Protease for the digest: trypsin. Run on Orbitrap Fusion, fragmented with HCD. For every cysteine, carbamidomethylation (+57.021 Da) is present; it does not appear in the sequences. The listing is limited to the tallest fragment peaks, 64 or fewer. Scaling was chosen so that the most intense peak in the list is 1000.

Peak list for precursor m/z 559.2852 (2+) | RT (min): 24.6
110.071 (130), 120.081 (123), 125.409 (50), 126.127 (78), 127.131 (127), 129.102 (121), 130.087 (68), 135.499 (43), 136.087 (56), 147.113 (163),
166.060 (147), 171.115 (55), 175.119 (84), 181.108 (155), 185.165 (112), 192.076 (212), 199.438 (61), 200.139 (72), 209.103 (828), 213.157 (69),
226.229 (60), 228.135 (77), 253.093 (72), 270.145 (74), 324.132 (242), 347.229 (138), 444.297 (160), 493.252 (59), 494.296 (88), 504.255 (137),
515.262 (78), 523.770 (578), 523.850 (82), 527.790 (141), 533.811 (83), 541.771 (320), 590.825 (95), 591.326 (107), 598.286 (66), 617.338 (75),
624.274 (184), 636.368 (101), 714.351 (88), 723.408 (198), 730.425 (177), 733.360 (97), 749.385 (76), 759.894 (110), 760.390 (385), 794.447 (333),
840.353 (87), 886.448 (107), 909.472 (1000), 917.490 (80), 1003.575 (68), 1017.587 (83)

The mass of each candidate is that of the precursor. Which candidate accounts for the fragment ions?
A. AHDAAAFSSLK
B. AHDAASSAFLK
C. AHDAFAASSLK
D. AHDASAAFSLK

(D)

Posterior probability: 99%
Fragment assignments: 110.071 immonium H, 120.081 immonium F, 129.102 y1-H2O, 130.087 y1-NH3, 147.113 y1, 181.108 a2, 209.103 b2, 253.093 int(HD), 324.132 b3, 347.229 y3, 494.296 y4, 515.262 y10-NH3++, 523.770 y10++, 624.274 b7, 636.368 y6, 723.408 y7, 794.447 y8, 840.353 b9-H2O, 909.472 y9